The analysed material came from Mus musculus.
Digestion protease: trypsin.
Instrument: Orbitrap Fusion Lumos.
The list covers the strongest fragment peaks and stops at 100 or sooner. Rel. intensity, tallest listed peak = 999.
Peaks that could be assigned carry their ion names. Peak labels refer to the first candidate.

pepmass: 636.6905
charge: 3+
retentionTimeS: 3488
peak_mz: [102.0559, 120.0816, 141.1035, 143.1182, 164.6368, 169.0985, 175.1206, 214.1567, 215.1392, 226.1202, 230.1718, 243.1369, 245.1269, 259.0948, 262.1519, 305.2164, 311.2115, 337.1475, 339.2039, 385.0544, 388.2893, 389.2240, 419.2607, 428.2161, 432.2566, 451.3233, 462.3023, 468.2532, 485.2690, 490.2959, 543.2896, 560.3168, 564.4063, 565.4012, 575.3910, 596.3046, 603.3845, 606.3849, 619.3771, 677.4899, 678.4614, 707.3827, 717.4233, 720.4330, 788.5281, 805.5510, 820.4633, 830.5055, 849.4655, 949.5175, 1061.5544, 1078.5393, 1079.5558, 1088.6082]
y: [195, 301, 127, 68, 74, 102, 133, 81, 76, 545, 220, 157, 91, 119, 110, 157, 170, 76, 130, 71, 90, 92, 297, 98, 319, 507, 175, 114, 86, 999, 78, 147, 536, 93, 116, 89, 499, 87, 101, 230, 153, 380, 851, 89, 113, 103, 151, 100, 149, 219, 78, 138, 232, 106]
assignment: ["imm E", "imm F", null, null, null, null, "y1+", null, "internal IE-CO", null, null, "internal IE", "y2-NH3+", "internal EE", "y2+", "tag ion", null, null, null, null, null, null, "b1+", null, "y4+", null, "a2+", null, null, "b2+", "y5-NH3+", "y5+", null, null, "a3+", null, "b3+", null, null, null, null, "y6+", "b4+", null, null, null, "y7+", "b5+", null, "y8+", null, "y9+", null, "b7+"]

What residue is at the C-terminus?
That is arginine (R).

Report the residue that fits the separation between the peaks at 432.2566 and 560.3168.
Observed difference: 128.0602. Matching residue: glutamine (Q). Residue mass: 128.0586.

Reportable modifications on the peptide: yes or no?
Yes. Reportable: a TMTpro tag on the N-terminus.

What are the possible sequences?
(+304.21)-NAINIEELFQGISR 99%

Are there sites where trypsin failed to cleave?
None present.